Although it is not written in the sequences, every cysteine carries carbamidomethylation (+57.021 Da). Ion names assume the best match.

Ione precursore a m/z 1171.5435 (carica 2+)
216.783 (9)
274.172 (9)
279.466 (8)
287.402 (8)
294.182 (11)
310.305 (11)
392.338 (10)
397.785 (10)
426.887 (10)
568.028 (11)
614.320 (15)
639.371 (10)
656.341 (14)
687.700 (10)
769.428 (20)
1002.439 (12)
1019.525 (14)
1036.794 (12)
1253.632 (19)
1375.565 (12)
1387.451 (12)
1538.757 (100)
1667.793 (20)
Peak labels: 294.182: y2, 656.341: y5, 769.428: y6, 1019.525: y8, 1253.632: y10, 1538.757: y13, 1667.793: y14
Best match: ISSNGSEEPSTSFSYLFNTFK (90%)
Error: -1.1 ppm
Intensity explained: 54%
Cleavages seen: 7 of 20
Protein match: E3 ubiquitin-protein ligase UBR2 (UBR2, Q07963)
Protein's organism: Saccharomyces cerevisiae

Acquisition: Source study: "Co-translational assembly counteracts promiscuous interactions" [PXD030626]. Sample species: Saccharomyces cerevisiae. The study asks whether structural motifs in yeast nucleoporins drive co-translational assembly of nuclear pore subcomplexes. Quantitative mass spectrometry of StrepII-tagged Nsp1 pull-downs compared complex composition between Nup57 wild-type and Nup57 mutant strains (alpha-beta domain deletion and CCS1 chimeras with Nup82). Recorded for this sample: material: affinity pull-down eluate. Digestion enzyme: trypsin. The spectra were recorded on Orbitrap Fusion Lumos. Fragment peaks have been charge-reduced to 1+ wherever their charge could be determined.